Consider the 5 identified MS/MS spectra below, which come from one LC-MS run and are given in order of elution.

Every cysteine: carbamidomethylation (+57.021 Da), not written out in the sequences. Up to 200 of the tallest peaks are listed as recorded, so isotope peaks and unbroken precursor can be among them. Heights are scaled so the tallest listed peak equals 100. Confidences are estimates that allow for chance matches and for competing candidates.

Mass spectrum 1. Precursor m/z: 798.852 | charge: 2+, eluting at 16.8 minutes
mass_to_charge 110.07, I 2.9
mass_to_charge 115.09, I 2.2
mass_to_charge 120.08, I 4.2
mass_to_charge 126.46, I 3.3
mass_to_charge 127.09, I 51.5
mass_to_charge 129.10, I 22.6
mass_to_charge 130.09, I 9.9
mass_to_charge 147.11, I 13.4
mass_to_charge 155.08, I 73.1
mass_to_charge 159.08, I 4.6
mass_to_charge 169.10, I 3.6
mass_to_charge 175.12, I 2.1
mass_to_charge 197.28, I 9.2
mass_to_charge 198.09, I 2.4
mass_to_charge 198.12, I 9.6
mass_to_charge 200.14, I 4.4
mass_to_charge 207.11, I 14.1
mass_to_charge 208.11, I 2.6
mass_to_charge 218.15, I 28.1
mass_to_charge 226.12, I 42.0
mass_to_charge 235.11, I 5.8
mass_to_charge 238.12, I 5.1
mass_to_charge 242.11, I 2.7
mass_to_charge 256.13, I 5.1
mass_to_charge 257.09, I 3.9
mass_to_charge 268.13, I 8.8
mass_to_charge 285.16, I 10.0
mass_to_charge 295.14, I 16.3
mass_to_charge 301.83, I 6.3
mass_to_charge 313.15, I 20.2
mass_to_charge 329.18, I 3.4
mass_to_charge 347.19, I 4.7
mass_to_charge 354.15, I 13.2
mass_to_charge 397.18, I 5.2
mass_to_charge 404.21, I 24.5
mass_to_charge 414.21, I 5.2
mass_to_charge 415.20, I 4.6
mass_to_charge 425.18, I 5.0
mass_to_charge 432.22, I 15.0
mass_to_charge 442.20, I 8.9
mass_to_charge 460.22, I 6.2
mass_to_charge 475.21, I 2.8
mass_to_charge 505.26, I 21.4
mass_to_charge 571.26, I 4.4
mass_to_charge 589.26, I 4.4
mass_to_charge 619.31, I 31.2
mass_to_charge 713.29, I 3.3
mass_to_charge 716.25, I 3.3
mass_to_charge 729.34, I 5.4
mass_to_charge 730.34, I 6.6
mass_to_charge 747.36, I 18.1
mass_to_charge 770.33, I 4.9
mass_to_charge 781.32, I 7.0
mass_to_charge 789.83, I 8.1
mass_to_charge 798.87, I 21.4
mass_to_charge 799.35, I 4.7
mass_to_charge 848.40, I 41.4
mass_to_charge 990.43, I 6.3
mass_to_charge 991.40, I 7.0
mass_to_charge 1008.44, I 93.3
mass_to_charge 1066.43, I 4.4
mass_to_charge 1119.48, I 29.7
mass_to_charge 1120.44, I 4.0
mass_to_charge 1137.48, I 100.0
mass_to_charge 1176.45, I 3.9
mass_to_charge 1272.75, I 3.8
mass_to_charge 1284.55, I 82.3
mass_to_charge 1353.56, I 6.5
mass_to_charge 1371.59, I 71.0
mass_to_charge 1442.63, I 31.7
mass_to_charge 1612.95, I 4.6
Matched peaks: 147.11: y1 | 218.15: y2 | 347.19: y3 | 404.21: y4 | 505.26: y5 | 619.31: y6 | 747.36: y7 | 848.40: y8 | 1008.44: y9 | 1137.48: y10 | 1284.55: y11 | 1371.59: y12 | 1442.63: y13 | 770.33: y14^2+ | 155.08: b2 | 226.12: b3 | 313.15: b4 | 460.22: b5 | 589.26: b6 | 129.10: y1-H2O | 130.09: y1-NH3 | 200.14: y2-H2O | 329.18: y3-H2O | 729.34: y7-H2O | 730.34: y7-NH3 | 990.43: y9-H2O | 1119.48: y10-H2O | 1120.44: y10-NH3 | 1353.56: y12-H2O | 713.29: y13-NH3^2+ | 208.11: b3-H2O | 295.14: b4-H2O | 442.20: b5-H2O | 571.26: b6-H2O | 1176.45: b11-NH3 | 127.09: a2 | 198.12: a3 | 285.16: a4 | 432.22: a5 | 789.83: parent-H2O^2+ | 159.08: int. AS | 169.10: int. PA | 207.11: int. SF-CO | 235.11: int. SF | 238.12: int. PAS-H2O | 256.13: int. PAS | 120.08: immonium F
Proposed sequence: GPASFECTQNTGEAK
Confidence: firm, 99%
Other contenders: none
PTMs: only the fixed ones
Calculated mass: 1595.6886 Da
From protein: Uncharacterized protein (SMACR_05816, A0A8S8ZGC0)
Taxon: Sordaria macrospora
Precursor neutral mass: 1595.689 Da

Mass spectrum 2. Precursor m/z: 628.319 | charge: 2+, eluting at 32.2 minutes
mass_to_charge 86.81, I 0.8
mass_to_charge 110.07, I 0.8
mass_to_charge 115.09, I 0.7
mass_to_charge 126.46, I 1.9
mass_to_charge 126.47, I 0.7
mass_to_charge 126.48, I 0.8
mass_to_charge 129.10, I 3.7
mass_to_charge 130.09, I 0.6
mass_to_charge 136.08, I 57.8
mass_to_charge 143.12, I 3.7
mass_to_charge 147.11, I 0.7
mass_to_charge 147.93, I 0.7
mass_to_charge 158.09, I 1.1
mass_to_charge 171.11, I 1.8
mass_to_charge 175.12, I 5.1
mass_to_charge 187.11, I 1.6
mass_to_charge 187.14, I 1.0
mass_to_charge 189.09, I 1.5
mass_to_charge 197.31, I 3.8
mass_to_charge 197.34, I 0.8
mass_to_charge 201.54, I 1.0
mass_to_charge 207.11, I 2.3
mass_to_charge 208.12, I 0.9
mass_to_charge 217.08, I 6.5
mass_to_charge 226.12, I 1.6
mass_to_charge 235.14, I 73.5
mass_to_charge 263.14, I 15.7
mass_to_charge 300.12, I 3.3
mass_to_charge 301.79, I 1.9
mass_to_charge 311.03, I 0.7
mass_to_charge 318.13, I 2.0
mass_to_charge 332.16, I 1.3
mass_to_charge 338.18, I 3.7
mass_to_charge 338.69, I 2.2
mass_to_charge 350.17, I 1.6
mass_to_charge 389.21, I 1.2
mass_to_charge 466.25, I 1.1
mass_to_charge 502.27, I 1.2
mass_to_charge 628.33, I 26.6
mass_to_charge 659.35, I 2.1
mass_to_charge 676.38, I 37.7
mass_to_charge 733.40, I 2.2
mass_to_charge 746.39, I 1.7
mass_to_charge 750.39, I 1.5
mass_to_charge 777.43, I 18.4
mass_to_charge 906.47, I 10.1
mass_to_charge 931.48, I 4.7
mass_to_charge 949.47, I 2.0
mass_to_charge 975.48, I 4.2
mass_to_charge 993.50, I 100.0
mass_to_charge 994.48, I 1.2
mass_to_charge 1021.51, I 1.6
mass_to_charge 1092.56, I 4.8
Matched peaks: 175.12: y1 | 338.18: y2 | 676.38: y5 | 338.69: y5^2+ | 777.43: y6 | 389.21: y6^2+ | 906.47: y7 | 993.50: y8 | 1092.56: y9 | 263.14: b2 | 350.17: b3 | 158.09: y1-NH3 | 659.35: y5-NH3 | 975.48: y8-H2O | 332.16: b3-H2O | 235.14: a2 | 187.11: int. VS | 189.09: int. SE-CO | 217.08: int. SE | 226.12: int. PQ | 300.12: int. SET-H2O | 318.13: int. SET | 502.27: int. PQIY | 136.08: immonium Y
Proposed sequence: YVSETPQIYR
Confidence: firm, 99%
Other contenders: none
PTMs: none
Calculated mass: 1254.6245 Da
From protein: Scavenger mRNA decapping enzyme (SMACR_07057, A0A8S8ZF18)
Taxon: Sordaria macrospora
Precursor neutral mass: 1254.623 Da

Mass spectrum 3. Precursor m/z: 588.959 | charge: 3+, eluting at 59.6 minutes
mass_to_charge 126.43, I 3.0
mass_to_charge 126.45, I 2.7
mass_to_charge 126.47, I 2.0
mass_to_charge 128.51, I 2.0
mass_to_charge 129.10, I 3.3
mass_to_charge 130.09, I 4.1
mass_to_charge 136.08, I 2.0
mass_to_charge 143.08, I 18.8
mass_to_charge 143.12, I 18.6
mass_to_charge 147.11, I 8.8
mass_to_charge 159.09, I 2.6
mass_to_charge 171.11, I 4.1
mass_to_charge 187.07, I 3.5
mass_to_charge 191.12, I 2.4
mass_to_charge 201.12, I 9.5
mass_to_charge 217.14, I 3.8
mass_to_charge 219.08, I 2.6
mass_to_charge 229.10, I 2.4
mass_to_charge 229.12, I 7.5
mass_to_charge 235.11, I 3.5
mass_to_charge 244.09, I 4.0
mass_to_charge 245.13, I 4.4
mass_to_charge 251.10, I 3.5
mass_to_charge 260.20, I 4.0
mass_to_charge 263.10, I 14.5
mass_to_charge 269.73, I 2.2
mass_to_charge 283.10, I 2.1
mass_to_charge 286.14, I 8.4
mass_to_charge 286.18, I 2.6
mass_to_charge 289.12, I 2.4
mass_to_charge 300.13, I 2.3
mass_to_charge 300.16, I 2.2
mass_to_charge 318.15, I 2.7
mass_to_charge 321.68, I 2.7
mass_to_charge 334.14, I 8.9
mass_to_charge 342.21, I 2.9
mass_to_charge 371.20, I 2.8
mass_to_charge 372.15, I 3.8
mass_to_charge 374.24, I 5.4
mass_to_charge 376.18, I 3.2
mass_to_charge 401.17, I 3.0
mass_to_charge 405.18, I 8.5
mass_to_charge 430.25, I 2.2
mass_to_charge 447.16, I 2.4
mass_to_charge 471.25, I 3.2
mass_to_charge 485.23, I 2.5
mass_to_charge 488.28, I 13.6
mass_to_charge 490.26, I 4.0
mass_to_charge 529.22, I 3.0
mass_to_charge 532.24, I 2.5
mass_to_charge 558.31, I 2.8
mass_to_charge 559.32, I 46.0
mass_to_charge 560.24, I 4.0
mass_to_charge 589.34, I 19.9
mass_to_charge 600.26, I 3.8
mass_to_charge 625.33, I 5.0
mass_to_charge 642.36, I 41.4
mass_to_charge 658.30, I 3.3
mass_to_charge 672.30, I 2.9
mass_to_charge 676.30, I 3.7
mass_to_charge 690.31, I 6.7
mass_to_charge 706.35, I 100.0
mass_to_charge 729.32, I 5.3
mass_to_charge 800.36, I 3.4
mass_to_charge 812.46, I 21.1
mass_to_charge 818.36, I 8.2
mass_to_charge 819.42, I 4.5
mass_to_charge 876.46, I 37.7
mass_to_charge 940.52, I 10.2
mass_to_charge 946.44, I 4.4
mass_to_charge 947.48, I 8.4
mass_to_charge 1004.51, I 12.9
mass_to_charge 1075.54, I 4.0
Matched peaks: 147.11: y1 | 260.20: y2 | 374.24: y3 | 488.28: y4 | 559.32: y5 | 706.35: y6 | 819.42: y7 | 876.46: y8 | 947.48: y9 | 1004.51: y10 | 1075.54: y11 | 143.08: b2 | 405.18: b4 | 690.31: b7 | 818.36: b9 | 946.44: b11 | 129.10: y1-H2O | 130.09: y1-NH3 | 471.25: y4-NH3 | 642.36: y6-CH4SO | 812.46: y8-CH4SO | 940.52: y10-CH4SO | 672.30: b7-H2O | 800.36: b9-H2O | 143.12: int. LG-CO | 171.11: int. LG | 187.07: int. DA | 201.12: int. DL-CO | 219.08: int. M(ox)A | 229.12: int. DL | 235.11: int. FD-CO | 244.09: int. GDA | 263.10: int. FD | 286.14: int. DLG | 318.15: int. GIM(ox) | 334.14: int. AFD | 376.18: int. FDL | 447.16: int. M(ox)ANN
Proposed sequence: AAFDLGDAGAGIM(ox)ANNLK
Confidence: firm, 99%
Other contenders: none
PTMs: oxidation on M13
Calculated mass: 1763.8512 Da
From protein: Amine oxidase (SMACR_08598, A0A8S8ZVK4)
Taxon: Sordaria macrospora
Precursor neutral mass: 1763.855 Da

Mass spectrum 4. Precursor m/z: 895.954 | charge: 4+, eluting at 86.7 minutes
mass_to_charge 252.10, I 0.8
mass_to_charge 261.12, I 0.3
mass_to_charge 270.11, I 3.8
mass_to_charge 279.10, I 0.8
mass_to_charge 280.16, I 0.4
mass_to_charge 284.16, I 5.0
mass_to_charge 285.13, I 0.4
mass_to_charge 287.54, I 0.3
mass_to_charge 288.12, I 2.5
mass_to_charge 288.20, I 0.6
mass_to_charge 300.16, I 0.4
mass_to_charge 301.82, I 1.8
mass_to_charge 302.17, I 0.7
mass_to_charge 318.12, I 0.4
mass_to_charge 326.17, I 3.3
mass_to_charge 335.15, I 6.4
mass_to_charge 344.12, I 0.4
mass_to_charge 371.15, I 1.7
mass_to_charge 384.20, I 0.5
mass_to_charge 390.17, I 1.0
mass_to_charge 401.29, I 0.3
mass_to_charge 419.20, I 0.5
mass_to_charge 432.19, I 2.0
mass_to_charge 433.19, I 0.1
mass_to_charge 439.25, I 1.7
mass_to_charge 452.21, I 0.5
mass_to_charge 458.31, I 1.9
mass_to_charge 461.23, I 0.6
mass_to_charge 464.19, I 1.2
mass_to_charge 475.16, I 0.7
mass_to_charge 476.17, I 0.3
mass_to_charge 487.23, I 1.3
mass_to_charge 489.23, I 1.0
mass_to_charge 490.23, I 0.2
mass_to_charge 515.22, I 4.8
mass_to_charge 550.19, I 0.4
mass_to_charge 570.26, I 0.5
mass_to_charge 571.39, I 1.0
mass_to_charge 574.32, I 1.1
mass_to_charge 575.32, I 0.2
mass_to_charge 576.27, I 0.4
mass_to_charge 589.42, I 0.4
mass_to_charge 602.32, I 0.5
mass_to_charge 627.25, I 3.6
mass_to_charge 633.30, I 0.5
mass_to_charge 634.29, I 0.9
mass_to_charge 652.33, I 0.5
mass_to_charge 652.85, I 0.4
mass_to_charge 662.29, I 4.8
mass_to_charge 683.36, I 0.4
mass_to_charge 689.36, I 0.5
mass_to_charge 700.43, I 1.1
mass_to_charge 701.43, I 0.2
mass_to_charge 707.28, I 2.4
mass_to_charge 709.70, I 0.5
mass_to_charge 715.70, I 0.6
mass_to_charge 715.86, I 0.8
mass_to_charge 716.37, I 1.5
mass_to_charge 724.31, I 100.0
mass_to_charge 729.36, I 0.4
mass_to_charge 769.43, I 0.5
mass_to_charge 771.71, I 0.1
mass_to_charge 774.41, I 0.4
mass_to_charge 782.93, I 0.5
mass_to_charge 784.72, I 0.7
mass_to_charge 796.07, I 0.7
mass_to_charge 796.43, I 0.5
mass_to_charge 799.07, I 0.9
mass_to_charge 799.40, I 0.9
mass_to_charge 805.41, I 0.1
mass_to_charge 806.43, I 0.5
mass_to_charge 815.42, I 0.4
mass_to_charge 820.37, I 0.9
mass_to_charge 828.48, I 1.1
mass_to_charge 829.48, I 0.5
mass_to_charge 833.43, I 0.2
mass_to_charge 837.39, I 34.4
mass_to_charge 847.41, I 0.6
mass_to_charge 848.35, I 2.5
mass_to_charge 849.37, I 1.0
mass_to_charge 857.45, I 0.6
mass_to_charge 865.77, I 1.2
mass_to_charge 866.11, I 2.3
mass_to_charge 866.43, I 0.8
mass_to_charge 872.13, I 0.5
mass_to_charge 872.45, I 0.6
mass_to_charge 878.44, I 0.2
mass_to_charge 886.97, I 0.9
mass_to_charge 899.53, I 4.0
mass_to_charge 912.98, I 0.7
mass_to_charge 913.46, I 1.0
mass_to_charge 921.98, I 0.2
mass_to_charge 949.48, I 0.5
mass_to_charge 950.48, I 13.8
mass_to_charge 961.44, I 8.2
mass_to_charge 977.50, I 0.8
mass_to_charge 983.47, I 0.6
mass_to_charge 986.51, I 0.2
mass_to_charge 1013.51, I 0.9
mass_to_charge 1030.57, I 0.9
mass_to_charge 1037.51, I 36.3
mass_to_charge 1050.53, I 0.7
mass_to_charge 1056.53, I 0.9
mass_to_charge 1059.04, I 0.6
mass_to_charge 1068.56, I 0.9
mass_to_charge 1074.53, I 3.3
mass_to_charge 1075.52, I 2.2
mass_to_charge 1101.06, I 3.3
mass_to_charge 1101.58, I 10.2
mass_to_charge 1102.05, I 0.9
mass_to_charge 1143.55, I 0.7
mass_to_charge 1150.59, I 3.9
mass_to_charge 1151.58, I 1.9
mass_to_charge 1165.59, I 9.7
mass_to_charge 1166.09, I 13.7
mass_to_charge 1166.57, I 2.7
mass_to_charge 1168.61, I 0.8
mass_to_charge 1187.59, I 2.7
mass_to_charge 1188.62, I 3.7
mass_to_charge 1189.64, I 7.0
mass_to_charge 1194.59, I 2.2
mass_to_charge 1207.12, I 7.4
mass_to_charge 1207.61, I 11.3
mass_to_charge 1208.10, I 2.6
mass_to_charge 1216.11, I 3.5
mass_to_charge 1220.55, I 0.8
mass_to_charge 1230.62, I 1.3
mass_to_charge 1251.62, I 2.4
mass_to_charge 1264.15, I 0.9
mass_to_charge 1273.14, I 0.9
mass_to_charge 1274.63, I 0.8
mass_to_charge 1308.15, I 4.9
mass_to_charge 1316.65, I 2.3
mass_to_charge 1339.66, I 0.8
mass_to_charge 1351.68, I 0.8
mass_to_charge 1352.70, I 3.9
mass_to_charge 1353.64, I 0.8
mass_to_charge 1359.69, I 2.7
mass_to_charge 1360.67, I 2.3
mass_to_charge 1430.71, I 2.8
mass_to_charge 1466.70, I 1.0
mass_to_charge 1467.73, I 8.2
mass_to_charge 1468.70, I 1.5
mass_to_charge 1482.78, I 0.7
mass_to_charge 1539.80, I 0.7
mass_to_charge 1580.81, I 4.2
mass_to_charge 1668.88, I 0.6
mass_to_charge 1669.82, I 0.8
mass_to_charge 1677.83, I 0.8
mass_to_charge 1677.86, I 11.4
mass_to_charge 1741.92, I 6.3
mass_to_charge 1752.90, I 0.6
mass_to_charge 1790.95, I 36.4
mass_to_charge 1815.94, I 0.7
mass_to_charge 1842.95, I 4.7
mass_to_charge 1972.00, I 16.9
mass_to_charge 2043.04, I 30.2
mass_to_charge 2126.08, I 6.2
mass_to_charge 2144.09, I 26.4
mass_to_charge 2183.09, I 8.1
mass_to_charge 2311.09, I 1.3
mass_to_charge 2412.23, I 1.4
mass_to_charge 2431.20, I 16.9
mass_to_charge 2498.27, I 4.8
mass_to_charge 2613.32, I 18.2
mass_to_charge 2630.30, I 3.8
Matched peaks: 335.15: y2 | 464.19: y3 | 627.25: y4 | 724.31: y5 | 837.39: y6 | 419.20: y6^2+ | 950.48: y7 | 1037.51: y8 | 1150.59: y9 | 1251.62: y10 | 1068.56: y28^3+ | 1101.58: y29^3+ | 279.10: b2 | 515.22: b4 | 662.29: b5 | 848.35: b7 | 961.44: b8 | 1074.53: b9 | 1187.59: b10 | 1274.63: b11 | 1430.71: b12 | 715.86: b12^2+ | 1741.92: b15 | 1842.95: b16 | 921.98: b16^2+ | 1972.00: b17 | 986.51: b17^2+ | 2043.04: b18 | 2144.09: b19 | 1101.06: b20^2+ | 1165.59: b21^2+ | 2431.20: b22 | 1216.11: b22^2+ | 318.12: y2-NH3 | 707.28: y5-NH3 | 820.37: y6-NH3 | 912.98: b16-H2O^2+ | 913.46: b16-NH3^2+ | 977.50: b17-H2O^2+ | 1013.51: b18-NH3^2+ | 2126.08: b19-H2O | 2183.09: b20-H2O | 1207.61: b22-NH3^2+ | 1264.15: b23-NH3^2+ | 2613.32: b24-H2O | 487.23: a4 | 634.29: a5 | 261.12: int. PY | 270.11: int. TGE-H2O | 284.16: int. TIS-H2O | 285.13: int. HF | 288.12: int. TGE | 300.16: int. GEI | 302.17: int. TIS | 390.17: int. PYE | 550.19: int. PYEC | 1208.10: b22-NH3^2+ M+1
Proposed sequence: YDVHFGEIIISRPTLTEATGETISLLPYECR
Confidence: firm, 99%
Other contenders: none
PTMs: only the fixed ones
Calculated mass: 3579.7919 Da
From protein: DNA-directed RNA polymerase subunit beta (SMACR_08679, A0A8S8ZMF5)
Taxon: Sordaria macrospora
Precursor neutral mass: 3579.787 Da

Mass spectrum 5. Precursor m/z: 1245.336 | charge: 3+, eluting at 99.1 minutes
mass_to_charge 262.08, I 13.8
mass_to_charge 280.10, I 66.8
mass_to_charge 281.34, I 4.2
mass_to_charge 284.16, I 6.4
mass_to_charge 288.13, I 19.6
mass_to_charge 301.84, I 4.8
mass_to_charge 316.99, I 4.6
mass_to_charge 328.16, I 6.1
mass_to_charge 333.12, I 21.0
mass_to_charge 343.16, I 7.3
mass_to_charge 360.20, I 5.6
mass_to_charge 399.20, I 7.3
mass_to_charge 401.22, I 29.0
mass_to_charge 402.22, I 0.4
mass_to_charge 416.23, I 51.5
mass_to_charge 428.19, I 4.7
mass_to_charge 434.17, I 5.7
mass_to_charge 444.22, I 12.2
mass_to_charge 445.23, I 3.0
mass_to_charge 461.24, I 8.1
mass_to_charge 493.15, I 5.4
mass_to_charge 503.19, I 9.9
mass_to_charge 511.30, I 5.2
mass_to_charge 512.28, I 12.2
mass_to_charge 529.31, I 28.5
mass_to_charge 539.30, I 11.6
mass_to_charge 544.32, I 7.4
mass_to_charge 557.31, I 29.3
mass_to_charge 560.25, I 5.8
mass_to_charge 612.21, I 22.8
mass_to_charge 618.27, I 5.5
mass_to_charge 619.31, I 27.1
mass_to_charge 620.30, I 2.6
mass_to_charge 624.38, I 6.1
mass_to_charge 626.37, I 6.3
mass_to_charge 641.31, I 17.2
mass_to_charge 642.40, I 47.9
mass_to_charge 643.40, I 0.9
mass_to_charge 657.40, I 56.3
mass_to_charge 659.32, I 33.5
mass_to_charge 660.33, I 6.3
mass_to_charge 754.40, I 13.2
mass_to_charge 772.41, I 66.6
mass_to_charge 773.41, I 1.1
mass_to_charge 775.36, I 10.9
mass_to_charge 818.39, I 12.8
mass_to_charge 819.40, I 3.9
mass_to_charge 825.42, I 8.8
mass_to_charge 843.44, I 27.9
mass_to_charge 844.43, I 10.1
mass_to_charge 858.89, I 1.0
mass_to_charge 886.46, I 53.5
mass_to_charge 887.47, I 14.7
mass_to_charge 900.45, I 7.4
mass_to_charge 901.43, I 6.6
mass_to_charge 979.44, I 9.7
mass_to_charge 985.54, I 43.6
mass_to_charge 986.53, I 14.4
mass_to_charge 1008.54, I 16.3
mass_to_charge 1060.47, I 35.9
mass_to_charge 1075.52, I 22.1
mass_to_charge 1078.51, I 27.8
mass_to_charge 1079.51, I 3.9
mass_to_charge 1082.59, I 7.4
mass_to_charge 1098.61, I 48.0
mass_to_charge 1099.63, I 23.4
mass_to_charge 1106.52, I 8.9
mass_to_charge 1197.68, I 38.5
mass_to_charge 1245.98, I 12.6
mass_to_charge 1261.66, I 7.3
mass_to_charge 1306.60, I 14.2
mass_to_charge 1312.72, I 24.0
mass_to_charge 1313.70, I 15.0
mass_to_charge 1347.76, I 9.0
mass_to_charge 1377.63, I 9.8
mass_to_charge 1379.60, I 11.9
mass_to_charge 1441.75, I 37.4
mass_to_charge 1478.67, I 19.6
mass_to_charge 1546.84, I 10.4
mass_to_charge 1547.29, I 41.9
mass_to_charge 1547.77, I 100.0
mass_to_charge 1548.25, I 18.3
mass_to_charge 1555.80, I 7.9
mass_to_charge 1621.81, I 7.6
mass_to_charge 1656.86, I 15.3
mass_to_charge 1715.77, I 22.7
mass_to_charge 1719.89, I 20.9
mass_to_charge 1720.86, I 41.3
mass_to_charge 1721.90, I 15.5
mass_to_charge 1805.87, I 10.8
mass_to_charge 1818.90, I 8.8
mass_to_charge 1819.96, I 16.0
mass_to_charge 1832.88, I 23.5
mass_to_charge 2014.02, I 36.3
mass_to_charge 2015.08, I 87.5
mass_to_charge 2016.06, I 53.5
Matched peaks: 416.23: y4 | 544.32: y5 | 657.40: y6 | 886.46: y8 | 985.54: y9 | 1098.61: y10 | 1197.68: y11 | 1312.72: y12 | 1441.75: y13 | 2015.08: y18 | 529.31: b4 | 642.40: b5 | 1719.89: b16 | 399.20: y4-NH3 | 511.30: b4-H2O | 512.28: b4-NH3 | 624.38: b5-H2O | 900.45: b17-NH3^2+ | 401.22: int. TWL | 461.24: int. LPYS | 619.31: int. PYSSAL | 402.22: int. TWL M+1 | 620.30: int. PYSSAL M+1 | 887.47: y8 M+1 | 1099.63: y10 M+1
Proposed sequence: IKTWLPYSSALSSGEVPVYTLEDVLVNDIKGPSR
Confidence: good, 90%
Other contenders: none
PTMs: none
Calculated mass: 3732.9614 Da
From protein: 5-hydroxyisourate hydrolase (SMACR_04493, A0A8S9A055)
Taxon: Sordaria macrospora
Precursor neutral mass: 3732.986 Da

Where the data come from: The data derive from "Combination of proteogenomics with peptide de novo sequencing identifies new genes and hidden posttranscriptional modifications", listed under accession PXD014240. This one is from Sordaria macrospora. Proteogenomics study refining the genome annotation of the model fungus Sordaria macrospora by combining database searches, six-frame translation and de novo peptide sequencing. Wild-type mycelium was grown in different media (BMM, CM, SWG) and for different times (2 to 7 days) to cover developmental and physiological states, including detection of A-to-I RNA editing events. Mycelium ground in liquid nitrogen, buffer extraction, ethanol precipitation, trypsin or GluC digestion; fractionated peptides on Ultimate 3000 nanoLC with Q Exactive HF, or unfractionated on Orbitrap Fusion Lumos for label-free quantification and PRM; PEAKS searches. Digested with trypsin.